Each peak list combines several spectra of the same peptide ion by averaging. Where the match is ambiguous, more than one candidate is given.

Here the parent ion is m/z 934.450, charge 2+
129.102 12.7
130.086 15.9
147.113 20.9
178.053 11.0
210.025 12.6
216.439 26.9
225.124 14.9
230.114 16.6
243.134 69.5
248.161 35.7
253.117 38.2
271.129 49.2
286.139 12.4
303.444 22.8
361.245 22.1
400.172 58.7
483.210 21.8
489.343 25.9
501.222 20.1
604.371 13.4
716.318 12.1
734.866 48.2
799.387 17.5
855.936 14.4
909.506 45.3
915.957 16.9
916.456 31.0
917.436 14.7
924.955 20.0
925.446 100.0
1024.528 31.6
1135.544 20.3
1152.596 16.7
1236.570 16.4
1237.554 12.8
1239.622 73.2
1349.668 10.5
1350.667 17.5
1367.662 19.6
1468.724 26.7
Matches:
1) [Acetyl]-DLETQSQDGTFDKLTK (prob. 99%)
PTMs: acetylation on the N-terminus | Monoisotopic mass: 1866.8847 Da | Intensity explained: 80% | Bond coverage: 13 of 15 | Protein: Small ribosomal subunit protein uS2 (rpsB, P0A7V0) | Location: 116-131 | Taxon: Escherichia coli
Matched peaks: 129.102 y_1-H2O | 130.086 y_1-NH3 | 147.113 y_1 | 230.114 internal-TQ | 243.134 a_2 | 248.161 y_2 | 253.117 b_2-H2O | 271.129 b_2 | 361.245 y_3 | 400.172 b_3 | 483.210 b_4-H2O | 489.343 y_4 | 501.222 b_4 | 604.371 y_5 | 716.318 b_6 | 734.866 y_13 2+ | 799.387 y_14 2+ | 855.936 y_15 2+ | 909.506 y_8 | 925.446 p-H2O 2+ | 1024.528 y_9 | 1135.544 y_10-NH3 | 1152.596 y_10 | 1239.622 y_11 | 1349.668 y_12-H2O | 1350.667 y_12-NH3 | 1367.662 y_12 | 1468.724 y_13

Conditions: This one is from Escherichia coli. Dissociation method: HCD.